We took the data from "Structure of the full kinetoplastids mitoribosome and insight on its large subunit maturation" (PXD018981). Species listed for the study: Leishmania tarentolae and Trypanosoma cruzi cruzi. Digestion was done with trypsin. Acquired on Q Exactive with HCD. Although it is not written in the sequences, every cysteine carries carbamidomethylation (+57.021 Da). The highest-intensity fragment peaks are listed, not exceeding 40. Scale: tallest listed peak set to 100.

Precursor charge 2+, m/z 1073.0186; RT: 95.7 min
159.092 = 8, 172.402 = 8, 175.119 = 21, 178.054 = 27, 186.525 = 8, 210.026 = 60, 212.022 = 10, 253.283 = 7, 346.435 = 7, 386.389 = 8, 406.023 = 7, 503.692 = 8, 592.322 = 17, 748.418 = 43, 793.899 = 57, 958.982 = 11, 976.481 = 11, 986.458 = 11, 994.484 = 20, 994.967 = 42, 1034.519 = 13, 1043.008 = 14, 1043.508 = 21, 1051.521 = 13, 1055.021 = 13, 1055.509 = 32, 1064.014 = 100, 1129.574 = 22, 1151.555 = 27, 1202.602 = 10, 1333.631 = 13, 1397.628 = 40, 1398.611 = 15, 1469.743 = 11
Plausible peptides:
* TSRVPFQGYDMDRFAAQR, 0.60
Measured neutral mass: 2144.023 Da
Fragment ions: 175.12: y1, 592.32: y5, 748.42: y6, 976.48: y8-H2O, 994.48: y8, 1064.01: precursor-H2O(2+), 1151.56: b10, 1397.63: b12